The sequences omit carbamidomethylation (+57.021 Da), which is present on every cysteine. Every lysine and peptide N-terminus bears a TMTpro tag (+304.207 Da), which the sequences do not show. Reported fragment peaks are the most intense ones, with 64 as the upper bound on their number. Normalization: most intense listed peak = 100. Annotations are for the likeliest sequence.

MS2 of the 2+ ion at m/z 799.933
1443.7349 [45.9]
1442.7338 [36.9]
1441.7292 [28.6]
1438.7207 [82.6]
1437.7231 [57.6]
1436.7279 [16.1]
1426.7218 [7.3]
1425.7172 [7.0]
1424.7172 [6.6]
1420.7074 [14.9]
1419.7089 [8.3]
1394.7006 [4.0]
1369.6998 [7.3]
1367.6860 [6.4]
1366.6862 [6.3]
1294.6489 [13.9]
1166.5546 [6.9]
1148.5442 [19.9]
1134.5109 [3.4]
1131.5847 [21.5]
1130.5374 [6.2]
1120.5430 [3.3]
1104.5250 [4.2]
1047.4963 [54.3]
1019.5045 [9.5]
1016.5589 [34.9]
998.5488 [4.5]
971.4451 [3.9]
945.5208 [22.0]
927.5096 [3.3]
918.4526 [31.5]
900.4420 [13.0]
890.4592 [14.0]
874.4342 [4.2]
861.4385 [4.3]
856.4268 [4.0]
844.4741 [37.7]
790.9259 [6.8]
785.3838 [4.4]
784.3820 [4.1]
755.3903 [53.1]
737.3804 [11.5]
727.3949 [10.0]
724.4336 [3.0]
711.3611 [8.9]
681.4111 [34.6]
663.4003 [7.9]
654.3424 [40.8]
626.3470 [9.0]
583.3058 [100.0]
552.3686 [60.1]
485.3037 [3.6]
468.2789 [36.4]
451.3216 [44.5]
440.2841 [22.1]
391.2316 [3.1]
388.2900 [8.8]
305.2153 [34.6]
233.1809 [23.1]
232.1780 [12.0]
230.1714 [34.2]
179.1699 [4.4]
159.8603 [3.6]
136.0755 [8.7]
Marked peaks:
| m/z | ion |
|---|---|
| 583.3058 | b2 |
| 552.3686 | y2 |
| 1047.4963 | b6 |
| 755.3903 | b4 |
| 451.3216 | y1 |
| 654.3424 | b3 |
| 844.4741 | y4 |
| 468.2789 | b1 |
| 1016.5589 | y6 |
| 681.4111 | y3 |
| 305.2153 | tag ion |
| 918.4526 | b5 |
| 440.2841 | a1 |
| 945.5208 | y5 |
| 1131.5847 | y7 |
| 1148.5442 | b7 |
| 890.4592 | a5 |
| 900.4420 | b5-H2O |
| 737.3804 | b4-H2O |
| 727.3949 | a4 |
| 1019.5045 | a6 |
| 626.3470 | a3 |
| 136.0755 | Imm-Y |
| 663.4003 | y3-H2O |
| 790.9259 | p-H2O++ |
| 1130.5374 | b7-H2O |
| 998.5488 | y6-H2O |
| 1120.5430 | a7 |
| 927.5096 | y5-H2O |
Possible peptides:
#1 YDATYETK (confident, 99%)
Chemical formula: C60[13C]14H113N11[15N]4O23
Theoretical neutral mass: 1597.8485 Da
Explained intensity: 60%
Neutral mass: 1597.851 Da

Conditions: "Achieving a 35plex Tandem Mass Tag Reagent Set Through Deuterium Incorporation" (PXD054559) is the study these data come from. Source organism: Homo sapiens. Cell lysis in 8 M urea/EPPS, reduction (TCEP), alkylation (iodoacetamide), chloroform-methanol precipitation, Lys-C/trypsin digestion, TMTpro/TMTproD labelling with bridge channel, pooling, Sep-Pak desalting; Orbitrap Exploris 480 / Eclipse LC-MS/MS. Experimental condition: material: cells. The sample was digested using trypsin. MS/MS fragmentation: HCD.